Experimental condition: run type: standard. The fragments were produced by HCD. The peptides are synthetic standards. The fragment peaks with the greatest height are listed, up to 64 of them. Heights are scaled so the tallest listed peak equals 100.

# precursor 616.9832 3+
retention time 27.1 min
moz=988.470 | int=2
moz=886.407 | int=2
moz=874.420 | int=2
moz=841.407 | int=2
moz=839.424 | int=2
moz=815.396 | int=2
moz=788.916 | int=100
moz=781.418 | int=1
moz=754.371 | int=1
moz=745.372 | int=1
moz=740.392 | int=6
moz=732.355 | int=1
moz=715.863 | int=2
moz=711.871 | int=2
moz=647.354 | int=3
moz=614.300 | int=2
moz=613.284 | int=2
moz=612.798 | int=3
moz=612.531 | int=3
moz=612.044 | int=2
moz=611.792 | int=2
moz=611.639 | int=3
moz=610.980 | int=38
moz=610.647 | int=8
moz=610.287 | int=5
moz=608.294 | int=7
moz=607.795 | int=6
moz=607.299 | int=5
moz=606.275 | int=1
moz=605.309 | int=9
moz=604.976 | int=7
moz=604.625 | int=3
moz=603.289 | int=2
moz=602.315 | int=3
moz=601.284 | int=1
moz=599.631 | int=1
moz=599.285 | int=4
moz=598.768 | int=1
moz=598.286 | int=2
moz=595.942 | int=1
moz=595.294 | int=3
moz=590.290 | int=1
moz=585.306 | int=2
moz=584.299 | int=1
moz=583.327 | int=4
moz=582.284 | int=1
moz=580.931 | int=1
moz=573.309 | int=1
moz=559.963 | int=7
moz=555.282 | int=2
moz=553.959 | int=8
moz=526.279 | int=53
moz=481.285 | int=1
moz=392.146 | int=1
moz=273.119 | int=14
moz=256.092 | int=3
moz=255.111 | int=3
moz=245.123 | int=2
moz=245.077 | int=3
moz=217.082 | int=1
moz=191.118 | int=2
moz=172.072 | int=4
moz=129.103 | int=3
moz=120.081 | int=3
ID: NGTPGEQGFPGPRGPPGVK
ID confidence: fairly high, 90%
Modifications: none
Calculated mass: 1847.9278 Da
Bond coverage: 7 of 18
Stretches of unproven order: N1-G2, G8-F9, P10-K19
Peaks accounted for:
moz=988.470 | int=2 | assignment=none
moz=886.407 | int=2 | assignment=none
moz=874.420 | int=2 | assignment=none
moz=841.407 | int=2 | assignment=none
moz=839.424 | int=2 | assignment=y17(2+)
moz=815.396 | int=2 | assignment=none
moz=788.916 | int=100 | assignment=y16(2+)
moz=781.418 | int=1 | assignment=none
moz=754.371 | int=1 | assignment=none
moz=745.372 | int=1 | assignment=none
moz=740.392 | int=6 | assignment=y15(2+)
moz=732.355 | int=1 | assignment=none
moz=715.863 | int=2 | assignment=none
moz=711.871 | int=2 | assignment=y14(2+)
moz=647.354 | int=3 | assignment=y13(2+)
moz=614.300 | int=2 | assignment=none
moz=613.284 | int=2 | assignment=none
moz=612.798 | int=3 | assignment=none
moz=612.531 | int=3 | assignment=none
moz=612.044 | int=2 | assignment=none
moz=611.792 | int=2 | assignment=none
moz=611.639 | int=3 | assignment=none
moz=610.980 | int=38 | assignment=precursor-H2O(3+)
moz=610.647 | int=8 | assignment=none
moz=610.287 | int=5 | assignment=none
moz=608.294 | int=7 | assignment=none
moz=607.795 | int=6 | assignment=none
moz=607.299 | int=5 | assignment=none
moz=606.275 | int=1 | assignment=none
moz=605.309 | int=9 | assignment=none
moz=604.976 | int=7 | assignment=none
moz=604.625 | int=3 | assignment=none
moz=603.289 | int=2 | assignment=none
moz=602.315 | int=3 | assignment=none
moz=601.284 | int=1 | assignment=none
moz=599.631 | int=1 | assignment=none
moz=599.285 | int=4 | assignment=none
moz=598.768 | int=1 | assignment=none
moz=598.286 | int=2 | assignment=none
moz=595.942 | int=1 | assignment=none
moz=595.294 | int=3 | assignment=none
moz=590.290 | int=1 | assignment=none
moz=585.306 | int=2 | assignment=none
moz=584.299 | int=1 | assignment=none
moz=583.327 | int=4 | assignment=y12(2+)
moz=582.284 | int=1 | assignment=none
moz=580.931 | int=1 | assignment=none
moz=573.309 | int=1 | assignment=none
moz=559.963 | int=7 | assignment=y17(3+)
moz=555.282 | int=2 | assignment=none
moz=553.959 | int=8 | assignment=none
moz=526.279 | int=53 | assignment=y16(3+)
moz=481.285 | int=1 | assignment=y10(2+)
moz=392.146 | int=1 | assignment=none
moz=273.119 | int=14 | assignment=b3
moz=256.092 | int=3 | assignment=b3-NH3
moz=255.111 | int=3 | assignment=b3-H2O
moz=245.123 | int=2 | assignment=a3
moz=245.077 | int=3 | assignment=none
moz=217.082 | int=1 | assignment=none
moz=191.118 | int=2 | assignment=none
moz=172.072 | int=4 | assignment=b2
moz=129.103 | int=3 | assignment=y1-H2O
moz=120.081 | int=3 | assignment=immonium F